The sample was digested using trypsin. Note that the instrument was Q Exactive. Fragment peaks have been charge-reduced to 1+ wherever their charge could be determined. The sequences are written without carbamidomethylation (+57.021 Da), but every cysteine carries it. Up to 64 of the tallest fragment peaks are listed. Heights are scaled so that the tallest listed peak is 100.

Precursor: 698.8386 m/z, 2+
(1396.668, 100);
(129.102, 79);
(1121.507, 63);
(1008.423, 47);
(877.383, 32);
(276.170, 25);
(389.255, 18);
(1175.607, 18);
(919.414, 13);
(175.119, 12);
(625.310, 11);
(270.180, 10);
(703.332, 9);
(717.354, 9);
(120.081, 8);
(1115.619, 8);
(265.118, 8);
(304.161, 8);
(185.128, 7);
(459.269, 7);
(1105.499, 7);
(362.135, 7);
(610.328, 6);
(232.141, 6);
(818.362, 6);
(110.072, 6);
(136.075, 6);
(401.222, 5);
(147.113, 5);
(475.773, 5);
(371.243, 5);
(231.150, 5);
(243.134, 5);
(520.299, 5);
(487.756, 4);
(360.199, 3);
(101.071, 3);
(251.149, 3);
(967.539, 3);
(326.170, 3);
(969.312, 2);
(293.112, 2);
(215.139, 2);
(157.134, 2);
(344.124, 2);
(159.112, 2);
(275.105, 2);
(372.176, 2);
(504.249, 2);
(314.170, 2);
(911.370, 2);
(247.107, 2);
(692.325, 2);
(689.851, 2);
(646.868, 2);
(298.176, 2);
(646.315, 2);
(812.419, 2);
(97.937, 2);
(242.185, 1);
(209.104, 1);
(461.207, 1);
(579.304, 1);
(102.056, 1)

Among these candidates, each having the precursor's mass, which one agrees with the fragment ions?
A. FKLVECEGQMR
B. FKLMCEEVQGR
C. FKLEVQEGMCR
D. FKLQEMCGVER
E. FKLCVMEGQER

FKLMCEEVQGR, option B. Ion types: b and y; matched: 6 for A, 12 for B, 6 for C, 7 for D and 7 for E.

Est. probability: 99%
Interpreted peaks:
| m/z | ion |
|---|---|
| 175.12 | y1 |
| 232.14 | y2 |
| 360.20 | y3 |
| 459.27 | y4 |
| 717.35 | y6 |
| 877.38 | y7 |
| 1008.42 | y8 |
| 1121.51 | y9 |
| 625.31 | y10^2+ |
| 276.17 | b2 |
| 389.26 | b3 |
| 520.30 | b4 |
| 371.24 | b3-H2O |
| 1396.67 | prec |
| 101.07 | imm(Q) |
| 102.06 | imm(E) |
| 120.08 | imm(F) |